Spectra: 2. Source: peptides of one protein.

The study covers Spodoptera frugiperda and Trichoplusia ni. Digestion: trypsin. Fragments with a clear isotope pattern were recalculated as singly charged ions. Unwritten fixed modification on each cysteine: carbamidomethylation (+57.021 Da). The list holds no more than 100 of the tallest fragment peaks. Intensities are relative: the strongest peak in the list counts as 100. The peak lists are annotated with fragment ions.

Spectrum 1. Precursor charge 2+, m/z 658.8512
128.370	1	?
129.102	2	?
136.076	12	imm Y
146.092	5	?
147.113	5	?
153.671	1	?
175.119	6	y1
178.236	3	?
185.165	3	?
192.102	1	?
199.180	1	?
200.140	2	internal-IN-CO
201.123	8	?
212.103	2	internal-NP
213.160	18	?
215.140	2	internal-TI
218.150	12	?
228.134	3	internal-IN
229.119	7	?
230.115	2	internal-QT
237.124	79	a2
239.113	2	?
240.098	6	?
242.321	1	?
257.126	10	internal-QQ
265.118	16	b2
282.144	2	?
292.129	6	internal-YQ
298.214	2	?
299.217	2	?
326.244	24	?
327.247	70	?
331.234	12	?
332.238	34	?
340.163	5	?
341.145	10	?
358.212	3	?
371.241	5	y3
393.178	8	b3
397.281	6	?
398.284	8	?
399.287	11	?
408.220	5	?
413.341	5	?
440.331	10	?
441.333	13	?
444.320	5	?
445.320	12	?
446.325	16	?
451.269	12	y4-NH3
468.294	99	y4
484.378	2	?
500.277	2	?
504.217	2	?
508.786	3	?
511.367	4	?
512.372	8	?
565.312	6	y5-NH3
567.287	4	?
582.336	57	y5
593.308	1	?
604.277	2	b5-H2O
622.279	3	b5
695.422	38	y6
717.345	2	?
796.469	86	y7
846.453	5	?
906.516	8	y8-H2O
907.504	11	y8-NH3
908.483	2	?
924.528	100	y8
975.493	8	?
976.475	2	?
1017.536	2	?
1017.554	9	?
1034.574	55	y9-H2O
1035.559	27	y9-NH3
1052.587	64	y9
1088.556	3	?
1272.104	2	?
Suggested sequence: TYQQTINPPVR
Estimated confidence: firm

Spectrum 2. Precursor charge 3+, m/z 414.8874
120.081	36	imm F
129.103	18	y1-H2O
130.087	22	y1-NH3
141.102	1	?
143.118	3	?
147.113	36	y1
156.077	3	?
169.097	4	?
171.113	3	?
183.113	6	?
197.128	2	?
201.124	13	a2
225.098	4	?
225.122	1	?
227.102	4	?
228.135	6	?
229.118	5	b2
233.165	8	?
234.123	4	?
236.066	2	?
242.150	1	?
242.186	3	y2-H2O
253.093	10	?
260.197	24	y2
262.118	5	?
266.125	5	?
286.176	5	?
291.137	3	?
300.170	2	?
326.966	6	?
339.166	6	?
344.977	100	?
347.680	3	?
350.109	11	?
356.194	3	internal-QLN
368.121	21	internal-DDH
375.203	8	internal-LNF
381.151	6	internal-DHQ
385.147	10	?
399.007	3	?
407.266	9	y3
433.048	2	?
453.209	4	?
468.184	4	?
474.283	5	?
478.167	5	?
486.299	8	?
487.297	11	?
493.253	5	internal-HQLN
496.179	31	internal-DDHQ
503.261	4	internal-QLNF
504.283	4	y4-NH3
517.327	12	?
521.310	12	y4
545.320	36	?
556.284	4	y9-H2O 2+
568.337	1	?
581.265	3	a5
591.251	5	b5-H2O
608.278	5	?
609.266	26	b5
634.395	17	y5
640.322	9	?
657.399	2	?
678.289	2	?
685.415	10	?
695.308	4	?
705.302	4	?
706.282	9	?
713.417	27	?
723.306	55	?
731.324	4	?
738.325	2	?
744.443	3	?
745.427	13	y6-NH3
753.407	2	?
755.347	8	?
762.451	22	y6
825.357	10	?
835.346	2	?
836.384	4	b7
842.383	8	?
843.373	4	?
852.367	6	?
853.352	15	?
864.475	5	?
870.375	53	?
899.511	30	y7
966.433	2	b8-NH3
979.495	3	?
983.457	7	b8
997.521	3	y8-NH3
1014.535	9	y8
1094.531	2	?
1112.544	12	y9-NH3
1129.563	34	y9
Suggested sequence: LDDHQLNFIK
Estimated confidence: firm

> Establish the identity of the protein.
gamma-glutamylcyclotransferase (LOC113501843, A0A7E5WEU5, Trichoplusia ni).

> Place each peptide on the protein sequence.
LDDHQLNFIK (54-63), TYQQTINPPVR (128-138).

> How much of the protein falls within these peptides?
Together they cover 21 out of 197 residues (11%).